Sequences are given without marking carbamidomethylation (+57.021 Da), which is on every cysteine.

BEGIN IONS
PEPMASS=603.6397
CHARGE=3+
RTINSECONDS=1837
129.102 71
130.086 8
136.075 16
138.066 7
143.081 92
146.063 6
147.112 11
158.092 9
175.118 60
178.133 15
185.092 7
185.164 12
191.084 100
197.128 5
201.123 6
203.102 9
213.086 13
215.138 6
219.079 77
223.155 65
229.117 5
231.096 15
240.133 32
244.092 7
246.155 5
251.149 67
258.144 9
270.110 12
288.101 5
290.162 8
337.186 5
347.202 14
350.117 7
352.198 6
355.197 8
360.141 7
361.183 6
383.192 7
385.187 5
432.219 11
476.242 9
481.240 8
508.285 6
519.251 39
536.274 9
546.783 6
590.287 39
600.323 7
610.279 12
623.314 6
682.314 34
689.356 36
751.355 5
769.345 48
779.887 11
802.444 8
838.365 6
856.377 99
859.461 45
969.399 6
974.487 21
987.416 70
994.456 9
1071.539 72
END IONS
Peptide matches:
- HLTEEKPDGLVNEATR 0.99
Mods: none
Calculated monoisotopic mass: 1807.9064 Da
Precursor mass error: -5.1 ppm
Intensity explained: 37%
Cleavages seen: 13 of 15
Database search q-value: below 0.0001
Organism: Mus musculus
Order not shown by the fragments: H1-L2, A14-T15
Fragment assignments:
* 1071.54 = y10
* 251.15 = b2
* 223.16 = a2
* 175.12 = y1
* 859.46 = y8
* 590.29 = y5
* 689.36 = y6
* 974.49 = y9
* 347.20 = y3
* 610.28 = b5
* 270.11 = internal PDG
* 779.89 = y14++
* 158.09 = y1-NH3
* 476.24 = y4
* 536.27 = y10++
* 481.24 = b4
* 802.44 = y7
* 355.20 = internal EKP
* 360.14 = internal TEE
* 383.19 = internal PDGL
* 600.32 = y11++
* 352.20 = b3
* 337.19 = internal EKP-H2O
Likely also present: SMMSSYSAADR, charge 2, m/z 603.25; its peaks: b2 219.08, b3 350.12, y3 361.18, y4 432.22, y5 519.25, y6 682.31, y7 769.35, y8 856.38, y9 987.42

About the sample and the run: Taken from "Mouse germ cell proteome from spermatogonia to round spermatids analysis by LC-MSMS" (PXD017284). In terms of species, the sample is from Mus musculus. Conditions of this sample: material: male germ cells; fraction: fraction 1. Cleaved with trypsin. Run on Q Exactive HF, fragmented with HCD.